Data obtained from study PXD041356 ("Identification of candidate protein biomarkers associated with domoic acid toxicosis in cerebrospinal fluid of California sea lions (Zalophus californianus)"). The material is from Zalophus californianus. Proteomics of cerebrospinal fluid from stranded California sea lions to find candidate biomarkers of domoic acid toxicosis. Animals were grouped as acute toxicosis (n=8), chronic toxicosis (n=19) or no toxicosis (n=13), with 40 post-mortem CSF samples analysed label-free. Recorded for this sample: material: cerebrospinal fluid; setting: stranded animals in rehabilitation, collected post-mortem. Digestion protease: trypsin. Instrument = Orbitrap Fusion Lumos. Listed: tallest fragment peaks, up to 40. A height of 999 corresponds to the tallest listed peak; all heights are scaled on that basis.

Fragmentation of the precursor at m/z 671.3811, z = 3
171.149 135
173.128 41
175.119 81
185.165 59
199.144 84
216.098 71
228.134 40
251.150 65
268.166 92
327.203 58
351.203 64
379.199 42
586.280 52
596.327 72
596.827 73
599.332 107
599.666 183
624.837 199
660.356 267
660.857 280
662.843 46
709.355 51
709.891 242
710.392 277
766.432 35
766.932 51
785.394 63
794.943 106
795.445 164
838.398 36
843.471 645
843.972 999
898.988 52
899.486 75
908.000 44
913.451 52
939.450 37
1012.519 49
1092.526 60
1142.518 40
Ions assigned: y1 = 175.119, y5 = 586.280, y11^2+ = 596.327, y12^2+ = 624.837, y13^2+ = 660.356, y14^2+ = 709.891, y15^2+ = 766.432, y16^2+ = 794.943, y17^2+ = 843.471, b2 = 199.144, b3 = 327.203, y18-17^2+ = 898.988, a2 = 171.149, internal VAG = 228.134, internal PGI = 268.166, internal PGPV = 351.203, y11^2+ iso1 = 596.827, y13^2+ iso1 = 660.857, y14^2+ iso1 = 710.392, y15^2+ iso1 = 766.932, y16^2+ iso1 = 795.445, y17^2+ iso1 = 843.972, y18-17^2+ iso1 = 899.486
Candidate peptides:
1. VVQPGIVAGPGPVVRPC[+57.0215]PGR: 99%
Formula: C89H150N28O23S
Intensity explained: 80%
Bonds covered: 10 of 19
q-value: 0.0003